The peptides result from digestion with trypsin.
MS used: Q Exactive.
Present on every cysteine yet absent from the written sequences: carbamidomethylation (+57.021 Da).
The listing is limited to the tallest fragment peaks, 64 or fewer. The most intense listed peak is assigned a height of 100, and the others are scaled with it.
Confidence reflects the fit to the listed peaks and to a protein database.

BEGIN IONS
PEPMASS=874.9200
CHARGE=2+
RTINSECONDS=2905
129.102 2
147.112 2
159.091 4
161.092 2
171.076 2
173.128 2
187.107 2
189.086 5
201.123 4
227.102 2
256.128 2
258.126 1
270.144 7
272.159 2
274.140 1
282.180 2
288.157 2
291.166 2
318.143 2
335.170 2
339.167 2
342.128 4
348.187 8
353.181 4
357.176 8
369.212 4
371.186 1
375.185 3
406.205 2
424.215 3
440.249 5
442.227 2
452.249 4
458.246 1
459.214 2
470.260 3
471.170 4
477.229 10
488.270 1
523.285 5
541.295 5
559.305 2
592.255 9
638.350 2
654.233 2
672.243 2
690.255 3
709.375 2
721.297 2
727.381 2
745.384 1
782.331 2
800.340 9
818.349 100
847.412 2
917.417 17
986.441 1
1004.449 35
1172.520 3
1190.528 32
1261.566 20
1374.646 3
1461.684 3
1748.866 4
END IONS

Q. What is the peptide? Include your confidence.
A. TSVSLAWSVPEDEGGSK (confidence 99%)

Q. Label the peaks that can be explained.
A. y1 (147.112) | y3 (291.166) | y4 (348.187) | y5 (477.229) | y6 (592.255) | y7 (721.297) | y8 (818.349) | y9 (917.417) | y9^2+ (459.214) | y10 (1004.449) | y11 (1190.528) | y12 (1261.566) | y13 (1374.646) | y14 (1461.684) | b2 (189.086) | b3 (288.157) | b4 (375.185) | b5 (488.270) | b6 (559.305) | b7 (745.384) | y1-H2O (129.102) | y3-NH3 (274.140) | y8-H2O (800.340) | y10-H2O (986.441) | y11-H2O (1172.520) | b2-H2O (171.076) | b3-H2O (270.144) | b4-H2O (357.176) | b5-H2O (470.260) | b6-H2O (541.295) | b7-H2O (727.381) | a2 (161.092) | internal SL-CO (173.128) | internal SV (187.107) | internal SL (201.123) | internal PE (227.102) | internal SLA (272.159) | internal PED (342.128) | internal PEDE (471.170) | imm W (159.091)

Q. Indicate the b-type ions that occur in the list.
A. b2, b3, b4, b5, b6 and b7.

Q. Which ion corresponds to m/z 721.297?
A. The signal at m/z 721.297 corresponds to y7, namely the last 7 residues (EDEGGSK), charge 1+.